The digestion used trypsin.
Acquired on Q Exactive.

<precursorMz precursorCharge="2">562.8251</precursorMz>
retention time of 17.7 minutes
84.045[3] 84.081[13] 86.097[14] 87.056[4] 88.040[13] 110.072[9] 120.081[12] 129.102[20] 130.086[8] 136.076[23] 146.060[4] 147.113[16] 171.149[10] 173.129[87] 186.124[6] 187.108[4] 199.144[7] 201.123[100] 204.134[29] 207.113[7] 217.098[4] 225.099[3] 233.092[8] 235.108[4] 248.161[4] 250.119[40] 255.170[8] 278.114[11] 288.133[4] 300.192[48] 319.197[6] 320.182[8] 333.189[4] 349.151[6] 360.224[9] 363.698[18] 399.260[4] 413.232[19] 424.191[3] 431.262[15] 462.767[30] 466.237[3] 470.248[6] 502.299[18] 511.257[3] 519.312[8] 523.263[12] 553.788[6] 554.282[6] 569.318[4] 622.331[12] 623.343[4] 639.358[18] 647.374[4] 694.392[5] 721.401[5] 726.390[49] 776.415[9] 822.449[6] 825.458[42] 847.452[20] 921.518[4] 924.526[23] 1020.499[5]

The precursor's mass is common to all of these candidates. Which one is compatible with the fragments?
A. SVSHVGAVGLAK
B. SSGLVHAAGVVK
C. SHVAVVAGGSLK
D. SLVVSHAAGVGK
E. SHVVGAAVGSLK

D
Matched b and y ion counts: 3 for A, 2 for B, 4 for C, 20 for D and 5 for E.

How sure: 0.99
Annotation: {"201.123": "b_2", "173.129": "a_2", "726.390": "y_8", "300.192": "b_3", "825.458": "y_9", "462.767": "y_10(2+)", "204.134": "y_2", "924.526": "y_10", "129.102": "y_1-H2O", "413.232": "y_9(2+)", "363.698": "y_8(2+)", "502.299": "y_6", "639.358": "y_7", "147.113": "y_1", "431.262": "y_5", "86.097": "imm. L/I", "84.081": "imm. K-NH3", "622.331": "y_7-NH3", "171.149": "int VV-CO", "110.072": "imm. H", "360.224": "y_4", "320.182": "y_7(2+)", "130.086": "y_1-NH3", "519.312": "y_11(2+)", "199.144": "int VV", "186.124": "y_2-H2O", "822.449": "b_9", "694.392": "b_7", "921.518": "b_10", "623.343": "y_7-NH3 M+1", "399.260": "b_4", "187.108": "y_2-NH3", "225.099": "int SH"}
Probably mixed in: NYAEQSLATK, charge 2, m/z 562.78; its peaks: y_2 248.161, b_2 278.114, y_3 319.197, b_3 349.151, y_6 647.374, y_7 776.415, y_8 847.452